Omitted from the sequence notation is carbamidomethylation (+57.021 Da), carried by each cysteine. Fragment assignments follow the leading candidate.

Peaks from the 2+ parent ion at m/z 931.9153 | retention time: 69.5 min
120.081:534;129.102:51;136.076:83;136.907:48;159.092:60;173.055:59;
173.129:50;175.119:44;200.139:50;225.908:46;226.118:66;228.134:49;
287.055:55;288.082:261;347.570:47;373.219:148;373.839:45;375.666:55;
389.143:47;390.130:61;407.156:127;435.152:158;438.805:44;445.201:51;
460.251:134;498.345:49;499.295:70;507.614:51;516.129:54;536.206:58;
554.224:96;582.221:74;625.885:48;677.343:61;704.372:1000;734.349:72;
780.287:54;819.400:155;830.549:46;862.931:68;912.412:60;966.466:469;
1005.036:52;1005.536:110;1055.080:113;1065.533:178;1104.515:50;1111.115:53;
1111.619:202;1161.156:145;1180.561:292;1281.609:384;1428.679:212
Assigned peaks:
175.119,y1 +R
373.219,y3 +PT
460.251,y4 +S
704.372,y6 +PF
819.400,y7 +D
966.466,y8 +F
1065.533,y9 +V
1180.561,y10 +D
1281.609,y11 +T
1428.679,y12 +F
173.055,b2 +GD
288.082,b3 +D
435.152,b4 +F
582.221,b5 +F
780.287,b7-H2O
407.156,a4
554.224,a5
120.081,immonium F
First choice: GDDFFTDVFDPFSPTR (confidence 0.99)
Mods: none; Chemical formula: C86H115N19O28; Calculated monoisotopic mass: 1861.8159 Da; Share of listed intensity explained: 66%; Bonds covered: 12 of 15; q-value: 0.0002; Taxon: Brassica napus

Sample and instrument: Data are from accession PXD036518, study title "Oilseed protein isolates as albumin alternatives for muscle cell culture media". The sample: organism: Brassica napus; material: rapeseed protein isolate; extract: alkaline extraction, acid precipitation, soluble at pH 7.2, ultrafiltration 3 kDa. Enzyme: trypsin. Fragment spectra were generated by HCD and measured on Orbitrap Exploris 480.